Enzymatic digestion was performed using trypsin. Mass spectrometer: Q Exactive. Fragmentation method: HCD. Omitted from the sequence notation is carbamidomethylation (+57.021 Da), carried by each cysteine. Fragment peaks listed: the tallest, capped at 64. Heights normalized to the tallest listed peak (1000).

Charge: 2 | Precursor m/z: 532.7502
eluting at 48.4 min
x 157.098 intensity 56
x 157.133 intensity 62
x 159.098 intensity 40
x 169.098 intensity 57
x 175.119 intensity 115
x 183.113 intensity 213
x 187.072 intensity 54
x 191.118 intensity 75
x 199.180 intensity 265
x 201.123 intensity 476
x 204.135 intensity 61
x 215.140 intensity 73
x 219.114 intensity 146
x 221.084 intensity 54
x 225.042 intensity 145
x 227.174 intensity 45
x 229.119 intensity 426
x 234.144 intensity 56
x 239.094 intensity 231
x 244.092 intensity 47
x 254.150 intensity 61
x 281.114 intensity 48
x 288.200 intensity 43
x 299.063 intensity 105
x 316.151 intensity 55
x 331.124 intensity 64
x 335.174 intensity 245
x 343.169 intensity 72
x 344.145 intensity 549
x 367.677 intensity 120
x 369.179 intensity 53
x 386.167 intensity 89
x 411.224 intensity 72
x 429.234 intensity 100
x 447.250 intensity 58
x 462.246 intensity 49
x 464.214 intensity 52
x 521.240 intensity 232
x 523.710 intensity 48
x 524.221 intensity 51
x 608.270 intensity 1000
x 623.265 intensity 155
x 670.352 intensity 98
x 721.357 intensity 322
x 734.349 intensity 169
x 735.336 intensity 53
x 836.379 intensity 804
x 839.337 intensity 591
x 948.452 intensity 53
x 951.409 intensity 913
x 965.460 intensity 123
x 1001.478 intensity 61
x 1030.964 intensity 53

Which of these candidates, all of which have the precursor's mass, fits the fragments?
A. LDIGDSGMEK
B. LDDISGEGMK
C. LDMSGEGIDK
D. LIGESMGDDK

Option B. Counting the matched b and y ions gives 4 for A, 9 for B, 3 for C and 2 for D.

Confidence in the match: high, 99%
Assigned peaks: 187.072 int GE, 201.123 a(2), 229.119 b(2), 244.092 int GEG, 316.151 a(3), 331.124 int SGEG, 335.174 y(3), 344.145 b(3), 464.214 y(4), 521.240 y(5), 608.270 y(6), 721.357 y(7), 836.379 y(8), 951.409 y(9)